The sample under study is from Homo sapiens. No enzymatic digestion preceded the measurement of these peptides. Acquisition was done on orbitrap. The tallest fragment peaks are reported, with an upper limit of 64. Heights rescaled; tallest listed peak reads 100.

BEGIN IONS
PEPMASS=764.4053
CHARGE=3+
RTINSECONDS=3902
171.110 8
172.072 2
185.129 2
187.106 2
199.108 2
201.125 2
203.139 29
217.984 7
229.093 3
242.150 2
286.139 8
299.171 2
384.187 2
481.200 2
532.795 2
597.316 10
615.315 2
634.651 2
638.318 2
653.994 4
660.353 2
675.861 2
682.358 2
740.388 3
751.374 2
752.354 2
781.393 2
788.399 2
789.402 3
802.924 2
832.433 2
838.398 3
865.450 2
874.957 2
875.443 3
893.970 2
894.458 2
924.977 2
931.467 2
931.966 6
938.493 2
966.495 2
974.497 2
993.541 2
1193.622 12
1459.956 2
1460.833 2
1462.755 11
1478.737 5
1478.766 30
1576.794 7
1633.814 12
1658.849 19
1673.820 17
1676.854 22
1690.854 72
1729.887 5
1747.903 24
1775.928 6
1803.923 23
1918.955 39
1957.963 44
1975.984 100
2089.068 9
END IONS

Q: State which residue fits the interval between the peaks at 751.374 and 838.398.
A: Delta = 87.024; match: serine (S) (residue mass 87.032).

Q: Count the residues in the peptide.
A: It contains 24 residues.

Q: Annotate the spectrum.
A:
171.110: b2
172.072: internal NG
185.129: y2-H2O
199.108: internal PT
203.139: y2
229.093: internal NGG
242.150: internal GLA
286.139: b3
299.171: internal GGLA
384.187: internal PTAN
751.374: b7
788.399: b16++
838.398: b8
865.450: b18-H2O++
931.467: b19++
966.495: b9
1478.766: b15
1658.849: b17-H2O
1676.854: b17
1729.887: b18-H2O
1747.903: b18
1918.955: b20
1957.963: b21-H2O
1975.984: b21
2089.068: b22

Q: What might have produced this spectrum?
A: VADPPRDSKGLAAAEPTANGGLAL [99%]

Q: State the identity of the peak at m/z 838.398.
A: The ion observed at m/z 838.398 is b8. It represents the first 8 residues (VADPPRDS), charge 1+.

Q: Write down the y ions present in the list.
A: y2.

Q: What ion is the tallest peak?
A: Identity of m/z 1975.984: b21 - the first 21 residues (VADPPRDSKGLAAAEPTANGG), charge 1+.